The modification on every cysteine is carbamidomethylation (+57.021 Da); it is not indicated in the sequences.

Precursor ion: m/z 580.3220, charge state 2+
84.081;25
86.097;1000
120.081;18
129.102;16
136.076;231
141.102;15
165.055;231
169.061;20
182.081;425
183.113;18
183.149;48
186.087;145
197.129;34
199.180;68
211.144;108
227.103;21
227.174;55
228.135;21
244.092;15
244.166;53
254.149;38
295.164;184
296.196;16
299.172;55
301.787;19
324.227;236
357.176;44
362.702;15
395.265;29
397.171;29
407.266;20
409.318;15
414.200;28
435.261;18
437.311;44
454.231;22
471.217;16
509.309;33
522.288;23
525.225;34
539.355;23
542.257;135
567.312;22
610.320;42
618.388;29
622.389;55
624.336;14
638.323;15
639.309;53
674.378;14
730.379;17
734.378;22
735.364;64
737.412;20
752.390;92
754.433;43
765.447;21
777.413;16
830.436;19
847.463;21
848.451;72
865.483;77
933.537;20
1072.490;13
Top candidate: ANLDQPLLIY [firm, 99%]
Precursor mass error: +0.8 ppm; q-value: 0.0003; Taxon: Sordaria macrospora; Observed mass: 1158.629 Da
Annotation:
86.097: imm(L/I)
182.081: y1
324.227: internal PLL
136.076: imm(Y)
295.164: y2
186.087: b2
542.257: b5
211.144: internal PL
752.390: b7
865.483: b8
848.451: b8-NH3
199.180: internal LL-CO
735.364: b7-NH3
299.172: b3
227.174: internal LL
639.309: b6
183.149: internal PL-CO
357.176: internal LDQ
437.311: internal PLLI
525.225: b5-NH3
618.388: y5
397.171: b4-NH3
414.200: b4
734.378: b7-H2O
454.231: internal LDQP
228.135: internal NL
847.463: b8-H2O
169.061: b2-NH3
471.217: internal NLDQ
244.092: internal DQ

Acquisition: The sample analysed here came from Sordaria macrospora. The sample: strain: R19027 (wild type); genotype: wild type; genome: PRJNA391581; material: mycelium; time: 7 days; medium: BMM liquid medium; method: trypsin digestion, pH 8. The protease here was trypsin.